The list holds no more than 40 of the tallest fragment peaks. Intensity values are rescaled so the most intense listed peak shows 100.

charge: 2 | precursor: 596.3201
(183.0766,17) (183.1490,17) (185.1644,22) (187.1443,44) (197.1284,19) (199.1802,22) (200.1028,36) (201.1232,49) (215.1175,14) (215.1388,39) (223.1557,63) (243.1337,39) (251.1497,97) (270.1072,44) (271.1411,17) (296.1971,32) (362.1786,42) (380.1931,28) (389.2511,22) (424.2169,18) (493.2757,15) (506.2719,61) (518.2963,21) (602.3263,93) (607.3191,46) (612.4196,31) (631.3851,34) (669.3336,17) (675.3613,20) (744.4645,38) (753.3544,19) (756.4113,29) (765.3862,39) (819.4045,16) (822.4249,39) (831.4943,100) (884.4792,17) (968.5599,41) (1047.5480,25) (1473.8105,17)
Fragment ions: y5 at 602.3263; y6 at 765.3862; b3 at 271.1411
Rank 1: NVGRYREAAR
Est. probability: 90%
Other possibilities: none in contention
Mods: none; Formula: C49H82N20O15; Calculated mass: 1190.6269 Da; Protein match: Dual specificity protein kinase CLK4 (CLK4, Q9HAZ1); Protein's organism: Homo sapiens; Precursor neutral mass: 1190.626 Da

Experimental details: This one is from Homo sapiens. Conditions of this sample: strain: SupT1; material: Flag immunoprecipitate from cell lysate. Peptides were generated by digestion with trypsin. Mass spectrometer: Q Exactive. These are deconvoluted peaks, so an ion of higher charge, the precursor included, can appear at its 1+ m/z.